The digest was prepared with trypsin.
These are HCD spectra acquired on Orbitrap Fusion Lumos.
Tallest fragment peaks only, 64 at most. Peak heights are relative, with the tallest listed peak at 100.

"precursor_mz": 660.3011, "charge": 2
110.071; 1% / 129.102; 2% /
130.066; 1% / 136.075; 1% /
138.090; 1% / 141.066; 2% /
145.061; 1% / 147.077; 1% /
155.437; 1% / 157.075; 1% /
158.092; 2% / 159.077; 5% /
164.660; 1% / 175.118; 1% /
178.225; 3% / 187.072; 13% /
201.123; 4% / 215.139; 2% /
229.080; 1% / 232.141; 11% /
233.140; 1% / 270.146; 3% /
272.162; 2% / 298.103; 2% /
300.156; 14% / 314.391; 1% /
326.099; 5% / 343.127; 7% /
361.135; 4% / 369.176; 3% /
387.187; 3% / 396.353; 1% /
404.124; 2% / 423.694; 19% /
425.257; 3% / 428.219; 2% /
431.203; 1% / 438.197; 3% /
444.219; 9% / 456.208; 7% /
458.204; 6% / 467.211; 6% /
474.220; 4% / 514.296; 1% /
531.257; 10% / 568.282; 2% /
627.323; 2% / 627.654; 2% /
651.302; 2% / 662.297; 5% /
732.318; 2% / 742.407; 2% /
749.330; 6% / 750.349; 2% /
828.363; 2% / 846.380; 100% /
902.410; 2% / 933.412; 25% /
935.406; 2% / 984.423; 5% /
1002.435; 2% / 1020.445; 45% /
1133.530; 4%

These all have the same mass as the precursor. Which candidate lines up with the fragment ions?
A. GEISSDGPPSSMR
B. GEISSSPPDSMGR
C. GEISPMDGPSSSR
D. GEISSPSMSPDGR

D (GEISSPSMSPDGR).

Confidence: 99%
Annotated peaks: y1 (175.12) | y2 (232.14) | y4 (444.22) | y5 (531.26) | y6 (662.30) | y7 (749.33) | y8 (846.38) | y8²⁺ (423.69) | y9 (933.41) | y9²⁺ (467.21) | y10 (1020.45) | y11 (1133.53) | b2 (187.07) | b3 (300.16) | b4 (387.19) | b5 (474.22) | y1-NH3 (158.09) | y8-H2O (828.36) | y9-H2O²⁺ (458.20) | y10-H2O (1002.44) | b4-H2O (369.18) | b5-H2O (456.21) | a2 (159.08) | a3 (272.16) | p-H2O²⁺ (651.30) | int IS (201.12)